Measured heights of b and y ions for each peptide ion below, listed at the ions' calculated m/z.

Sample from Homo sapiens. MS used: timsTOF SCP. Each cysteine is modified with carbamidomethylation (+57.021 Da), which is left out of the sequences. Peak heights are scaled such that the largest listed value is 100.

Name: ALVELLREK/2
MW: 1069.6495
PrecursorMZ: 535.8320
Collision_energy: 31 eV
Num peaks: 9
284.197 24 b3
413.239 18 b4
432.257 60 y3
526.324 33 b5
545.341 36 y4
658.425 54 y5
787.467 100 y6
795.509 19 b7
886.536 54 y7

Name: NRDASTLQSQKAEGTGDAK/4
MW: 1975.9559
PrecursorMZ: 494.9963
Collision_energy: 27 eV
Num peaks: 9
246.127 35 y5²⁺
386.178 85 b3
390.198 60 y4
457.215 68 b4
548.267 62 y6
645.295 100 b6
677.310 32 y7
748.347 13 y8
758.379 38 b7

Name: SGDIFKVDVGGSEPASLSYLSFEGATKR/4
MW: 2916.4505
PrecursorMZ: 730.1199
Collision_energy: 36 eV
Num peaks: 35
260.088 46 b3
303.214 49 y2
331.185 42 y6²⁺
373.172 41 b4
404.262 66 y3
404.719 58 y7²⁺
431.719 15 b8²⁺
475.299 32 y4
504.777 92 y9²⁺
520.240 42 b5
532.320 62 y5
538.275 53 b11²⁺
581.791 42 b12²⁺
586.309 73 y10²⁺
629.825 18 y11²⁺
646.312 17 b13²⁺
648.335 38 b6
661.363 65 y6
729.883 100 y13²⁺
747.404 46 b7
765.402 70 y14²⁺
808.431 41 y7
813.928 42 y15²⁺
862.430 46 b8
878.449 15 y16²⁺
895.463 26 y8
961.499 50 b9
978.987 46 y19²⁺
1008.547 27 y9
1018.520 42 b10
1075.542 67 b11
1171.611 7 y10
1199.616 34 y23²⁺
1258.643 17 y11
1459.706 16 b15

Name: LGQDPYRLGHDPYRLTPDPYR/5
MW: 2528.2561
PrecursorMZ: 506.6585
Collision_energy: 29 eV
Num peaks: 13
299.171 14 b3
338.182 6 y2
414.198 20 b4
435.235 100 y3
509.277 16 y8²⁺
590.809 13 y9²⁺
639.336 36 y10²⁺
647.315 8 y5
696.849 17 y11²⁺
748.362 15 y6
830.416 13 b7
861.446 3 y7
928.482 16 y15²⁺

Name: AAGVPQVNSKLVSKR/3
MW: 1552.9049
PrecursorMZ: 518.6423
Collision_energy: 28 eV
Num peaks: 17
200.103 11 b3
299.171 32 b4
303.214 16 y2
390.246 19 y3
466.288 19 y8²⁺
489.314 31 y4
515.822 44 y9²⁺
579.851 28 y10²⁺
602.398 18 y5
628.378 100 y11²⁺
677.912 24 y12²⁺
706.423 30 y13²⁺
730.493 16 y6
741.941 21 y14²⁺
817.525 37 y7
931.568 38 y8
1030.637 16 y9

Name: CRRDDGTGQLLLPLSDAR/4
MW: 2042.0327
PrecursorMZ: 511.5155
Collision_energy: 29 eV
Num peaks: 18
246.156 68 y2
329.680 57 y6²⁺
352.151 25 b5²⁺
431.185 34 b7²⁺
448.215 100 y4
459.696 74 b8²⁺
499.306 26 y9²⁺
523.725 61 b9²⁺
561.299 17 y5
580.267 44 b10²⁺
588.267 12 b4
636.809 40 b11²⁺
658.352 42 y6
703.294 6 b5
728.394 29 y14²⁺
771.436 36 y7
884.520 27 y8
1046.443 29 b9

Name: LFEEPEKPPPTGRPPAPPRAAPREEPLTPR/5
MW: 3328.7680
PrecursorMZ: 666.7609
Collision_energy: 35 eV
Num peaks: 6
272.172 48 y2
373.219 73 y3
390.202 92 b3
519.245 67 b4
583.356 82 y5
618.838 100 y11²⁺